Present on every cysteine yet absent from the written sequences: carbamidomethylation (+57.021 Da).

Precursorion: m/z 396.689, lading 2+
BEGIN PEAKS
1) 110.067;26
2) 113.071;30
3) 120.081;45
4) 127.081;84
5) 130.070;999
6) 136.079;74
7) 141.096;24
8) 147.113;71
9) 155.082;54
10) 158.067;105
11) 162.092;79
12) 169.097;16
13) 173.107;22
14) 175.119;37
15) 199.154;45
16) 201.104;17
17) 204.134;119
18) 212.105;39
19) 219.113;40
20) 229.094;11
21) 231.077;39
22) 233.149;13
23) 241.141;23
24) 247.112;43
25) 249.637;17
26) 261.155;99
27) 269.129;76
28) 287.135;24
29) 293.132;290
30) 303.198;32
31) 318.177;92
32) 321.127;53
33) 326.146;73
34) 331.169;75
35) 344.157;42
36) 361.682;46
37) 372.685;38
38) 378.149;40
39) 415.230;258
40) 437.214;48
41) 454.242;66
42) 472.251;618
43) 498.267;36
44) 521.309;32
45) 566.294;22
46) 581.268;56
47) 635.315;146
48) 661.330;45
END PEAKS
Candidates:
- [Delta:H(2)C(2)]-MYGPGGGK	more likely than not, 80%
Measured neutral mass: 791.363 Da
Interpreted peaks: 130.07 a1, 472.25 y6, 293.13 a2, 415.23 y5, 635.32 y7, 204.13 y2, 261.16 y3, 318.18 y4, 147.11 y1, 155.08 internal GP, 321.13 b2, 378.15 b3, 212.11 internal GPG

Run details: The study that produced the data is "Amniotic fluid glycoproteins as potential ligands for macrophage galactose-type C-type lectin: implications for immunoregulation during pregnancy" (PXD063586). The analysed material came from Homo sapiens. Recorded for this sample: material: amniotic fluid. The enzyme used for digestion was trypsin. Spectra from Orbitrap Exploris 480.